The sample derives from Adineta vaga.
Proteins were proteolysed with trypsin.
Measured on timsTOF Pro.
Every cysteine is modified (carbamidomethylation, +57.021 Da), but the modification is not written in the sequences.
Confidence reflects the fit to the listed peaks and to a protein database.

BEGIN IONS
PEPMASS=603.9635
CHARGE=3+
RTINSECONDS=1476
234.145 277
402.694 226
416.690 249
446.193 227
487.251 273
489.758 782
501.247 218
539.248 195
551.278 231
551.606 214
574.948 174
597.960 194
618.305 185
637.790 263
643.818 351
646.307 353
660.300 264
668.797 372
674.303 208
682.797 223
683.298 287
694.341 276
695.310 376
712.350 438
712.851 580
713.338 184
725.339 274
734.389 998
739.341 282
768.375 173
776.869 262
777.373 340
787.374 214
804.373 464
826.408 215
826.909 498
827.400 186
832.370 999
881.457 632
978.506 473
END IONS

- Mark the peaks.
  234.15 is y(2)+, 416.69 is b(8)++, 446.19 is internal HGNH, 489.76 is y(9)++, 574.95 is y(16)+++, 597.96 is p-H2O+++, 643.82 is y(12)++, 646.31 is internal PFGACL, 682.80 is b(13)++, 683.30 is b(13)++ isotope, 695.31 is b(7)+, 712.35 is y(13)++, 712.85 is y(13)++ isotope, 734.39 is y(7)+, 739.34 is b(14)++, 776.87 is y(14)++, 777.37 is y(14)++ isotope, 804.37 is a(8)+, 826.41 is y(15)++, 832.37 is b(8)+, 881.46 is y(8)+, 978.51 is y(9)+

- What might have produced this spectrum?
  - SAVEHGNHPFGACLVSK (99%)